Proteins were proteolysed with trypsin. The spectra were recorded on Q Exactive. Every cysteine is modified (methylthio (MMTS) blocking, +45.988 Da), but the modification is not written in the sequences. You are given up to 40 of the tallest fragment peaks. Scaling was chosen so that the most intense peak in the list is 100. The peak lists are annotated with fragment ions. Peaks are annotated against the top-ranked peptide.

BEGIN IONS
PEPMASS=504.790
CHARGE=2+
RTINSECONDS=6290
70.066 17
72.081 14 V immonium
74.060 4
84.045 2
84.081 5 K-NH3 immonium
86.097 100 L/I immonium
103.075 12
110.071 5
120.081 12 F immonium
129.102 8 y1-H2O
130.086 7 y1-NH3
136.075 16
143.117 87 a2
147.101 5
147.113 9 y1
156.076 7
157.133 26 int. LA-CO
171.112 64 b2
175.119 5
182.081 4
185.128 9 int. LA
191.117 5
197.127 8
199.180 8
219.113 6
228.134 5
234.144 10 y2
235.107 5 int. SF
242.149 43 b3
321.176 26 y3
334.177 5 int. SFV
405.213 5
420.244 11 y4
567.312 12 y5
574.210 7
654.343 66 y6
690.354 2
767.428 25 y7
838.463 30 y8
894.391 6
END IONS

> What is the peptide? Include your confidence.
GLAISFVSSK
Posterior probability: 0.99
Not ruled out: none found

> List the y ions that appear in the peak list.
y1, y2, y3, y4, y5, y6, y7 and y8.

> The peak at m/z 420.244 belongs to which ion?
m/z 420.244 is identified as y4, representing the last 4 residues (VSSK), charge 1+.

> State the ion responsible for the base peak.
It is L/I immonium at m/z 86.097: the immonium ion of leucine or isoleucine.